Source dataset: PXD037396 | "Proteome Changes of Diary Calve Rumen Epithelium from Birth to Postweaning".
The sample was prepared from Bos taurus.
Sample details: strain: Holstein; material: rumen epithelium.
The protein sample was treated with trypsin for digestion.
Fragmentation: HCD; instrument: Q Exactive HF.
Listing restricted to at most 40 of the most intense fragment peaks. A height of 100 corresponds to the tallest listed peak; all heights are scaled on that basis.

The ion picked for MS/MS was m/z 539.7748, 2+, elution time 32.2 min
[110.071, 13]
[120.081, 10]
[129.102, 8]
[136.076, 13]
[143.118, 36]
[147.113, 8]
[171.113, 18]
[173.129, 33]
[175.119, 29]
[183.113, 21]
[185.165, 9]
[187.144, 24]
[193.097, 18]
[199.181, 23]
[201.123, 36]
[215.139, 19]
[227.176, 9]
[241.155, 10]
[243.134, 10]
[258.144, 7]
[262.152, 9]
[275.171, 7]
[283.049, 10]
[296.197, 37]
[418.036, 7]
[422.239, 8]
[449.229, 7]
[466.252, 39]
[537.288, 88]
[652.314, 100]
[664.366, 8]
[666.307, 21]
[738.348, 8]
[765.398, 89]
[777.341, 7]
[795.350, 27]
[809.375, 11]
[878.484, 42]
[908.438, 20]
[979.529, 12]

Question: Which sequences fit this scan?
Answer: GLLEEDFQK
Reliability: firm

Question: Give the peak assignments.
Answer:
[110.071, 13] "?"
[120.081, 10] "F immonium"
[129.102, 8] "y1-H2O"
[136.076, 13] "?"
[143.118, 36] "a2"
[147.113, 8] "y1"
[171.113, 18] "b2"
[173.129, 33] "?"
[175.119, 29] "?"
[183.113, 21] "?"
[185.165, 9] "?"
[187.144, 24] "?"
[193.097, 18] "?"
[199.181, 23] "?"
[201.123, 36] "?"
[215.139, 19] "?"
[227.176, 9] "?"
[241.155, 10] "?"
[243.134, 10] "?"
[258.144, 7] "y2-NH3"
[262.152, 9] "?"
[275.171, 7] "y2"
[283.049, 10] "?"
[296.197, 37] "?"
[418.036, 7] "?"
[422.239, 8] "y3"
[449.229, 7] "?"
[466.252, 39] "?"
[537.288, 88] "?"
[652.314, 100] "?"
[664.366, 8] "?"
[666.307, 21] "y5"
[738.348, 8] "?"
[765.398, 89] "?"
[777.341, 7] "y6-H2O"
[795.350, 27] "y6"
[809.375, 11] "?"
[878.484, 42] "?"
[908.438, 20] "y7"
[979.529, 12] "?"

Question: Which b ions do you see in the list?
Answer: b2.

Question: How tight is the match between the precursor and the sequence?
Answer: +0.7 ppm, based on a calculated m/z of 539.7744.